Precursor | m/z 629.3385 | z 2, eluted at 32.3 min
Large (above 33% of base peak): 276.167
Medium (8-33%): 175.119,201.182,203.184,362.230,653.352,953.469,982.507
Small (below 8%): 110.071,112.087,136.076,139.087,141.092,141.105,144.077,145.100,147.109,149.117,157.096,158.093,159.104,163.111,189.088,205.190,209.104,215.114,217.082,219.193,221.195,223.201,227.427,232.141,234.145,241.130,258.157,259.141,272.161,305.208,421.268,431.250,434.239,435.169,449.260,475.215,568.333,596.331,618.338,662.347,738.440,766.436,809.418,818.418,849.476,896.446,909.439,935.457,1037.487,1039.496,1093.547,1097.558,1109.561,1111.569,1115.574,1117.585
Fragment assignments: 175.119 is y1 +R, 276.167 is y2 +T, 662.347 is y6, 809.418 is y7 +F, 896.446 is y8 +S, 362.230 is b1 +[+304.2054]-G, 449.260 is b2 +S, 596.331 is b3 +F, 653.352 is b4 +G, 766.436 is b5 +L, 982.507 is b7 +TD, 158.093 is y1-NH3, 258.157 is y2-H2O, 259.141 is y2-NH3, 475.215 is y4-NH3, 431.250 is b2-H2O, 849.476 is b6-H2O, 421.268 is a2, 568.333 is a3, 738.440 is a5, 189.088 is TD-CO internal, 217.082 is TD internal, 272.161 is GLT internal, 112.087 is imm(R-NH3), 305.208 is cleaved tag
Interpretation: [+304.2054]-GSFGLTDTR (confidence 99%)
Mods: an iTRAQ 8-plex tag on the N-terminus | Molecular formula: C47[13C]7H88N15[15N]O18 | Explained intensity: 58% | Cleavages seen: 7 of 8 | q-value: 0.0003 | Source protein: Nucleoside diphosphate kinase (NME6, A0A8C2SCU7) | Location: 125-133

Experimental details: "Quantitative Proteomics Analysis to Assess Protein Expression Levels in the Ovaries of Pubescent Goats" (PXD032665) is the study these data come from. The origin of the sample is Capra hircus. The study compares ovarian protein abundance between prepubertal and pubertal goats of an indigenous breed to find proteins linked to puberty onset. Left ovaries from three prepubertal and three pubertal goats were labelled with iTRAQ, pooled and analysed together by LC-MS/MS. Sample conditions: strain: Anhui white goat; material: ovary; itraq mix: prepubertal and pubertal ovaries. The digesting enzyme was trypsin. Instrument: Q Exactive HF.